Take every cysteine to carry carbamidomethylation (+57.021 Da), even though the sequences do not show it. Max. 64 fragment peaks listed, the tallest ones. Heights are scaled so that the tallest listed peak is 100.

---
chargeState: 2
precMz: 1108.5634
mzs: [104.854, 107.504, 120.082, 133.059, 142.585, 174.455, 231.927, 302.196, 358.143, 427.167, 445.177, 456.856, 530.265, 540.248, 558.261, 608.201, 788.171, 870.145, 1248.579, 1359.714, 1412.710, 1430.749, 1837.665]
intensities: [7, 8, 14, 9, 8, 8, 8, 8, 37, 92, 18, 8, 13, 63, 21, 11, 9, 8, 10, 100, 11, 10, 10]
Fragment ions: 1359.714 (y12), 1430.749 (y13), 358.143 (b3), 445.177 (b4), 558.261 (b5), 427.167 (b4-H2O), 540.248 (b5-H2O), 530.265 (a5), 120.082 (imm F)
Putative peptide: [Gln->pyro-Glu]-QVM[Oxidation]SLIDAPFLLEDNAVVSR
Chance of being right: 90%
Modified residues: cyclisation to pyroglutamate on the N-terminus and oxidation on M3 | Theoretical neutral mass: 2215.1195 Da | Bonds covered: 5 of 19 | Organism: Trypanosoma brucei

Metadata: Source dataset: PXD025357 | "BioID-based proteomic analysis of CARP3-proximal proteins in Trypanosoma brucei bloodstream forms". Derived from Trypanosoma brucei. Sample conditions: material: cells; time: bloodstream form. The peptides come from proteins digested with trypsin. MS instrument: Q Exactive. Fragment m/z values are singly charged equivalents where a charge could be assigned, and as recorded otherwise.